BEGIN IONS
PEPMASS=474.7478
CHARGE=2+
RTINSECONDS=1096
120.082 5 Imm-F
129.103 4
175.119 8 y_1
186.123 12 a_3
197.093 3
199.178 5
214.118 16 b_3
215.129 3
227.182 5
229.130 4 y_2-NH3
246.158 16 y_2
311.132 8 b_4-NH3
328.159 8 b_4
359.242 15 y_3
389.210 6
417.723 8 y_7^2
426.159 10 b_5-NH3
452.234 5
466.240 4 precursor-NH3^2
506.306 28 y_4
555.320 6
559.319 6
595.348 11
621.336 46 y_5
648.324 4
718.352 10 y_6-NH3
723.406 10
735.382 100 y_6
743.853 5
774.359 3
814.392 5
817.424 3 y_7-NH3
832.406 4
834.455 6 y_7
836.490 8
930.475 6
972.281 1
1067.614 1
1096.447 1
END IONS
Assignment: GGVNDFLAR, firm
Modified residues: none
Chemical formula: C41H65N13O13
Explained intensity: 75%
Bond coverage: 7 of 8
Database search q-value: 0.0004
Measured neutral mass: 947.481 Da

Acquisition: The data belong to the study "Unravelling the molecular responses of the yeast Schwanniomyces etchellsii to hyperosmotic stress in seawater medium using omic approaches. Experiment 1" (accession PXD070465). Conditions of this sample: organism: Schwanniomyces etchellsii; strain: CECT 11406; material: yeast cells. The proteins were cleaved with trypsin. Acquired on TripleTOF 6600+.